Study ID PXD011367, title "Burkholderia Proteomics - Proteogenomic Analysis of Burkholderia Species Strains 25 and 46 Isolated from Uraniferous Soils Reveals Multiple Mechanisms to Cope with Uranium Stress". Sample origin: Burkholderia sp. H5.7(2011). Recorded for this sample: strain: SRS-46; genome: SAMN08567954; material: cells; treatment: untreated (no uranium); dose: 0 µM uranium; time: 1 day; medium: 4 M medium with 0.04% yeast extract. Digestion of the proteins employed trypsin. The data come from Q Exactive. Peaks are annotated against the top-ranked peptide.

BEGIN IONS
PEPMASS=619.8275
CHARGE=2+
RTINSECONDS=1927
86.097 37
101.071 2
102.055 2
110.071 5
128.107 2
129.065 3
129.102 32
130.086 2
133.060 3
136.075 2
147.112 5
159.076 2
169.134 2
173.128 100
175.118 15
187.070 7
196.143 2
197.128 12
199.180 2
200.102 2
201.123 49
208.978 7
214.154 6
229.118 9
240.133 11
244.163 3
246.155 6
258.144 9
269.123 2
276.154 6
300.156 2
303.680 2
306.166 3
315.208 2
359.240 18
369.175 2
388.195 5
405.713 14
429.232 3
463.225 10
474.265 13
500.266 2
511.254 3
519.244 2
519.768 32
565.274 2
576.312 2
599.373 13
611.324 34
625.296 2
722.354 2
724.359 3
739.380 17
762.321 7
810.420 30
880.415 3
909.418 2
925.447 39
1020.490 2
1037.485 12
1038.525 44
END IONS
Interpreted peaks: {"a2": 173.128, "b2": 201.123, "y9": 1038.525, "y8": 925.447, "imm. L/I": 86.097, "y5": 611.324, "y9++": 519.768, "y7": 810.420, "y3": 359.240, "y6": 739.380, "y1": 175.118, "y7++": 405.713, "y4": 474.265, "y8++": 463.225, "LD internal": 229.118, "DA internal": 187.070, "y2": 246.155, "imm. H": 110.071, "y5++": 306.166, "b8": 880.415, "y9-NH3++": 511.254, "b4": 429.232, "y6-NH3": 722.354, "AQ internal": 200.102, "LDA internal": 300.156, "imm. Q": 101.071, "y10++": 576.312, "b5": 500.266, "DA-CO internal": 159.076}
Match: SILDAQHDIAR [99%]
Mods: none; Calculated monoisotopic mass: 1237.6415 Da; Explained intensity: 75%; Cleavages seen: 10 of 10; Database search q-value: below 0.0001; Neutral mass: 1237.640 Da